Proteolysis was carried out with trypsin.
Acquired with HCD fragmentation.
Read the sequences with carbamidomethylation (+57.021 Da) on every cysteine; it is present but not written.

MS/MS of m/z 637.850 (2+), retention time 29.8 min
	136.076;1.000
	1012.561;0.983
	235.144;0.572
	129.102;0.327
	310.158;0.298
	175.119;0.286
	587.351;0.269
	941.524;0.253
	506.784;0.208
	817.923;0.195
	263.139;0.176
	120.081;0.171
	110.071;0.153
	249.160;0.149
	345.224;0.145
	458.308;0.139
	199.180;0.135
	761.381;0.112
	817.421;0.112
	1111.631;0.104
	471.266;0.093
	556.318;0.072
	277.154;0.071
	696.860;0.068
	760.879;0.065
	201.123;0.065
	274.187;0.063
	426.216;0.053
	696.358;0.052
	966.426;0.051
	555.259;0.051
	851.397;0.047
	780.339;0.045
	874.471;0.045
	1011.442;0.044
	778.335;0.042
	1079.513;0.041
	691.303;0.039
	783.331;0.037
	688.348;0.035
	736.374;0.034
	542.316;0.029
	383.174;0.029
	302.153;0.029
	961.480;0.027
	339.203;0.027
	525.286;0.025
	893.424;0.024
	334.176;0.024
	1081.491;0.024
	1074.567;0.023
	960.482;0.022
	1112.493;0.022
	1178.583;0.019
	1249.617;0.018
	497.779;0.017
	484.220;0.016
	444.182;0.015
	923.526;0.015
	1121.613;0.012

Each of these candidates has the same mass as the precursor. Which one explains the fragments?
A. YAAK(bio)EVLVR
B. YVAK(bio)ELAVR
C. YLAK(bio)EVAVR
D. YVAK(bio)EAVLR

YVAK(bio)ELAVR (B).

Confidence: fairly confident
Peaks accounted for:
Y immonium 136.08
y(1) 175.12
a(2) 235.14
b(2) 263.14
y(2) 274.19
b(3) 334.18
y(3) 345.22
int AK(bio) 426.22
y(4) 458.31
y(6) 2+ 471.27
int K(bio)E 484.22
y(7)-H2O 2+ 497.78
y(7) 2+ 506.78
int VAK(bio) 525.29
int AK(bio)E 555.26
y(8) 2+ 556.32
y(5) 587.35
b(4) 688.35
y(6) 941.52
y(7) 1012.56
y(8) 1111.63